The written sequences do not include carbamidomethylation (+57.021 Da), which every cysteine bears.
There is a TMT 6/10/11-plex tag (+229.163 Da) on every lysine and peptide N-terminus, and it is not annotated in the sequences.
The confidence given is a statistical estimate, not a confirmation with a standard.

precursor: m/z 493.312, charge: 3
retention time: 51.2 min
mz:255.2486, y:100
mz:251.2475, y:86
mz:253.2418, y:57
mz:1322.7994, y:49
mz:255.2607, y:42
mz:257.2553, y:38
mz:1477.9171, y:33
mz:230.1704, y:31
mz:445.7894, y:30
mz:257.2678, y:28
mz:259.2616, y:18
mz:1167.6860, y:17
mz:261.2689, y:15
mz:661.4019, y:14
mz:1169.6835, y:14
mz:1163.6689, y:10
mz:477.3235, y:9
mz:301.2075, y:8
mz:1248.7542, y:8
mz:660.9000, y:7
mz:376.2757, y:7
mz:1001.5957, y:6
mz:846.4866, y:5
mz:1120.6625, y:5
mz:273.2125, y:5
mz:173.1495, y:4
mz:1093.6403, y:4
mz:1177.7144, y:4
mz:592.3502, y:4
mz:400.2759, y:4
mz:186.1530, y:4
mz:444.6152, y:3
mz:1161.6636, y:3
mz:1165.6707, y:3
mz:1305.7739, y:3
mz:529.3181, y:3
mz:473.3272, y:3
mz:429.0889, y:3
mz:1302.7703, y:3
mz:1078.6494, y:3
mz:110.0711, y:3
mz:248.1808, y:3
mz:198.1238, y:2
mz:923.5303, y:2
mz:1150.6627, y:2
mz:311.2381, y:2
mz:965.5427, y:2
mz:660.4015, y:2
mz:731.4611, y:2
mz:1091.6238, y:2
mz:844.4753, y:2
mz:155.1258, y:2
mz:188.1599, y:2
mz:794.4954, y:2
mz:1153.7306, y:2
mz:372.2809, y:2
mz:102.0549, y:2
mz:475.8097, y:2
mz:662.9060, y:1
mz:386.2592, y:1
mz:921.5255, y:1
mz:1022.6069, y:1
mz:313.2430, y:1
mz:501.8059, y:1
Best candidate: AVEKDTK
Match probability: 90%
Runners-up: n/a
Modifications: only the fixed ones
Chemical formula: C57[13C]12H119N12[15N]3O19
Calculated monoisotopic mass: 1476.9120 Da
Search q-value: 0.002
Observed mass: 1476.914 Da
Stretches of unproven order: none
Explained peaks:
ion	m/z
immonium E	102.0549
whole tag	230.1704
a1	273.2125
b1	301.2075
a2	372.2809
y1	376.2757
b2	400.2759
y2	477.3235
b3	529.3181
y3	592.3502
b5	1001.5957
y5	1078.6494
y6	1177.7144
precursor	1477.9171

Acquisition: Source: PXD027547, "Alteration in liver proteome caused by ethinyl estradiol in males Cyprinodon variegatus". The material is from Cyprinodon variegatus. The sample: run type: fraction series; material: liver; sex: male; TMT mix: 5 ethinyl estradiol 100 ng/L pools and 5 solvent control (DMSO) pools; time: 7 days exposure. The protease used was trypsin. Analysis was carried out on LTQ Orbitrap Elite.